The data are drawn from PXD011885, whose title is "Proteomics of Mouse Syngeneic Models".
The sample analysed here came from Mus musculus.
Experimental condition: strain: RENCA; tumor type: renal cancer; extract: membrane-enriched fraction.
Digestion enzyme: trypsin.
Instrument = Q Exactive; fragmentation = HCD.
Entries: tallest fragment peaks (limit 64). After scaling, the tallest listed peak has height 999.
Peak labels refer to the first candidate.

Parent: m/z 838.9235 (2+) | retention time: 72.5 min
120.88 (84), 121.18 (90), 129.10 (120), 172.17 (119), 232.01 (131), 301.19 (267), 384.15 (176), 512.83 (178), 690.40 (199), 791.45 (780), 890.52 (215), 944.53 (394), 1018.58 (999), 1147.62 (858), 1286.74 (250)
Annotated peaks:
690.40 y6
791.45 y7 +T
890.52 y8 +V
1018.58 y10 +GA
1147.62 y11 +E
129.10 y1-H2O
944.53 y9-NH3
384.15 b4-H2O
Match: DGTQQEGAVTSTELLK [fairly high, 90%]
Chemical formula: C69H117N19O29
Monoisotopic mass: 1675.8265 Da
Error: +3.6 ppm
Taxon: Mus musculus
Measured neutral mass: 1675.832 Da
Order not shown by the fragments: D1-Q5, G7-A8, S11-K16